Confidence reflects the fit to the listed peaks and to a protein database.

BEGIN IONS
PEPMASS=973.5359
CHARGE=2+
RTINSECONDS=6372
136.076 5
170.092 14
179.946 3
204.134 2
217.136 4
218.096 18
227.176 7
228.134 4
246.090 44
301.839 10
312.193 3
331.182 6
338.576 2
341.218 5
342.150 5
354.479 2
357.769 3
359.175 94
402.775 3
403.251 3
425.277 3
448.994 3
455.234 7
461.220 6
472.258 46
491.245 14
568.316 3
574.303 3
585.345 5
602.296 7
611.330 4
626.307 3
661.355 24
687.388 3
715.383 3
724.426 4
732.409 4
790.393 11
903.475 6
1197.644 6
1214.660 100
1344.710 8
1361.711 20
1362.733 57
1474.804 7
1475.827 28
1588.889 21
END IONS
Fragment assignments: {"a(2)+": 218.096, "int IL": 227.176, "int IN": 228.134, "b(2)+": 246.090, "int PTL": 312.193, "a(3)+": 331.182, "b(3)-NH3+": 342.150, "b(3)+": 359.175, "int PTLI": 425.277, "b(4)-NH3+": 455.234, "b(4)+": 472.258, "y(4)+": 491.245, "b(5)-NH3+": 568.316, "b(5)+": 585.345, "y(6)+": 661.355, "b(6)-NH3+": 715.383, "b(6)+": 732.409, "y(7)+": 790.393, "y(8)+": 903.475, "y(11)-NH3+": 1197.644, "y(11)+": 1214.660, "y(12)-NH3+": 1344.710, "y(13)+": 1474.804}
Putative IDs:
- NMILLFPTLIEGINTEK: 99%
Monoisotopic mass: 1945.0594 Da
Precursor error: -1.1 ppm
Intensity explained: 66%
From protein: CENP-V/GFA domain-containing protein (SMACR_07608, A0A8S8ZZB8)
Residues: 143-159

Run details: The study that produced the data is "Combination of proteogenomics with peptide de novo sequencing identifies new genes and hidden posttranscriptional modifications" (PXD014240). In terms of species, the sample is from Sordaria macrospora. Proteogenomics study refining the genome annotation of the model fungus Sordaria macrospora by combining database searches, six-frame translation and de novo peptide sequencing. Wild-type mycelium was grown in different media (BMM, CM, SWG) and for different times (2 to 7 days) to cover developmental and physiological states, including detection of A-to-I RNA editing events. Sample conditions: strain: R19027 (wild type); genotype: wild type; genome: PRJNA391581; material: mycelium; time: 7 days; medium: BMM liquid medium; method: trypsin digestion, pH 8. The proteins underwent trypsin digestion.